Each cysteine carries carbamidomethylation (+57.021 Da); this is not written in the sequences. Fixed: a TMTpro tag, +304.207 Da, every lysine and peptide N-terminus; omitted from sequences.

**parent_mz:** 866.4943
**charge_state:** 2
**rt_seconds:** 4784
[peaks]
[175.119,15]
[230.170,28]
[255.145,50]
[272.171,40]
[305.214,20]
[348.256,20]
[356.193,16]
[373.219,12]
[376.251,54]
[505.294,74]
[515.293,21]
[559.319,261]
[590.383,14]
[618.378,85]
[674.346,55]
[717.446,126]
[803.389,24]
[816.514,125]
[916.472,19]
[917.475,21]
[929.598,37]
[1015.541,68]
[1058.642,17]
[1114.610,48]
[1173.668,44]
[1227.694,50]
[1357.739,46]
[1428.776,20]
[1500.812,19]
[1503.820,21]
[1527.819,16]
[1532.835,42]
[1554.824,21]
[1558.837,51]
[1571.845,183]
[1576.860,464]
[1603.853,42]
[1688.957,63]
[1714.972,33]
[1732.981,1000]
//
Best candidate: AELVVIEDSVTPR
Estimated confidence: confident, 99%
Molecular formula: C70[13C]7H131N17[15N]2O25
Mass error: +0.1 ppm
Intensity explained: 38%
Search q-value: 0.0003
Measured neutral mass: 1730.974 Da
Order taken from the database: S9-V10
Fragment ions:
  175.119 y1
  255.145 y2-NH3
  272.171 y2
  305.214 cleaved tag
  348.256 a1
  356.193 y3-NH3
  373.219 y3
  376.251 b1
  505.294 b2
  559.319 y5
  590.383 a3
  618.378 b3
  674.346 y6
  717.446 b4
  803.389 y7
  816.514 b5
  916.472 y8
  917.475 y8 M+1
  929.598 b6
  1015.541 y9
  1058.642 b7
  1114.610 y10
  1173.668 b8
  1227.694 y11

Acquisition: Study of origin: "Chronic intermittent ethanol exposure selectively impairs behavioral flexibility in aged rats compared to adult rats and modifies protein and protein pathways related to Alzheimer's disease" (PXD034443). Material from Rattus norvegicus was analysed. The sample: material: hippocampus; time: young adult (8 weeks old at start); tmt mix: ethanol gavage and water gavage rats; fraction: 18. The peptides come from proteins digested with trypsin. The instrument used was Q Exactive HF.